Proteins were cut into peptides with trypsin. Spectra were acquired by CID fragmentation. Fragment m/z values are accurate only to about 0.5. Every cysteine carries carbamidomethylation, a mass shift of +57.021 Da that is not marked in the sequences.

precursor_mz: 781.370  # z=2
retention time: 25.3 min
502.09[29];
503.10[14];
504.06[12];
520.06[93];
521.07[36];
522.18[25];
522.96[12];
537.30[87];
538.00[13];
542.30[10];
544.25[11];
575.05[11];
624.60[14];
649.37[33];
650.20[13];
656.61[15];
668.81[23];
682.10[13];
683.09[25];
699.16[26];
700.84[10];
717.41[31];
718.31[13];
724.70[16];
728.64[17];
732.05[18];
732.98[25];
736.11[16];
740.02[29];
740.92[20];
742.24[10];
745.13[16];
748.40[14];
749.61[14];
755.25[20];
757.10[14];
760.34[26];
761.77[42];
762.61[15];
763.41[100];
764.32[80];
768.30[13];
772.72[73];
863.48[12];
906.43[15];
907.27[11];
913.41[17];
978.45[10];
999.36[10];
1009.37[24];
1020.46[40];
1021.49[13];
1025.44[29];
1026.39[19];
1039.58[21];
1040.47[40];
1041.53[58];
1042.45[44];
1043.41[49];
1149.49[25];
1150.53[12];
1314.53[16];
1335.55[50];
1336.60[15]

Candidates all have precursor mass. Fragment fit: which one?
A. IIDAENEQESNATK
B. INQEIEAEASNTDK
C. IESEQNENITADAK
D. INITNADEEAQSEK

Chosen: A (IIDAENEQESNATK).

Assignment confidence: 99%
Peak labels:
542.30	b5
649.37	y6
650.20	y6 isotope
760.34	y7-NH3
768.30	b7-NH3
772.72	p-H2O++
906.43	y8
907.27	y8 isotope
913.41	b8
1020.46	y9
1021.49	y9 isotope
1025.44	b9-NH3
1026.39	b9-NH3 isotope
1149.49	y10
1150.53	y10 isotope
1314.53	b12
1335.55	y12
1336.60	y12 isotope